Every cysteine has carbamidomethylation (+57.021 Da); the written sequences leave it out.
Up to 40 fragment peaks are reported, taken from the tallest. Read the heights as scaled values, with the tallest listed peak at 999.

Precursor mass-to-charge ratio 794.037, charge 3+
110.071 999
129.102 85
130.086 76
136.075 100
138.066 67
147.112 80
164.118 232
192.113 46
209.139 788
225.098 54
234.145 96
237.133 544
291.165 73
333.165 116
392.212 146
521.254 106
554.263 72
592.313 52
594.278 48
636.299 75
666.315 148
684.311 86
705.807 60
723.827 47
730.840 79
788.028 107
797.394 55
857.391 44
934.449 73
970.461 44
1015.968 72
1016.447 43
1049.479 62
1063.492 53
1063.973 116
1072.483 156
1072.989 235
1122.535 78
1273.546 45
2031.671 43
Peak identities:
m/z 147.11: y1 +K
m/z 234.15: y2 +S
m/z 291.17: y3 +G
m/z 392.21: y4 +T
m/z 521.25: y5 +E
m/z 684.31: y6 +Y
m/z 797.39: y7 +L
m/z 934.45: y8 +H
m/z 1049.48: y9 +D
m/z 705.81: y12++ +HSH
m/z 1072.48: y19++
m/z 237.13: b2 +HV
m/z 857.39: b8
m/z 970.46: b9 +L
m/z 554.26: b10++ +H
m/z 666.32: b12++ +SH
m/z 723.83: b13++ +D
m/z 129.10: y1-H2O
m/z 130.09: y1-NH3
m/z 1063.49: y19-H2O++
m/z 1063.97: y19-NH3++
m/z 333.17: b3-H2O
m/z 209.14: a2
m/z 788.03: p-H2O+++
m/z 225.10: int(HS)
m/z 110.07: imm H
m/z 136.08: imm Y
m/z 1072.99: y19++ isotope
Best match: HVNTQGGYLHSHDHLYETGSK (prob. 0.99)
Modified residues: none; Elemental formula: C103H150N32O34; Explained intensity: 84%; Cleavages seen: 13 of 20

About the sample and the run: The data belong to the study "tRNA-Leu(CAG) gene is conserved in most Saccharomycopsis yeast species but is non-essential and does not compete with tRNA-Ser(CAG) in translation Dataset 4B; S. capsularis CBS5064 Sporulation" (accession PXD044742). The sample was obtained from Saccharomycopsis capsularis. The study asks whether the conserved tRNA-Leu(CAG) gene of Saccharomycopsis yeasts causes CUG codons to be read as leucine as well as serine, particularly in meiosis and sporulation genes. This dataset holds shotgun proteomics of sporulating Saccharomycopsis capsularis strain CBS 5064 cultures, searched for CUG-site amino acid identity. Experimental condition: strain: CBS 5064; material: cells; treatment: sporulation conditions; medium: YM agar; time: 24 days at 25 °C. Digestion protease: trypsin. For these measurements the instrument was Q Exactive and fragmentation was done by HCD.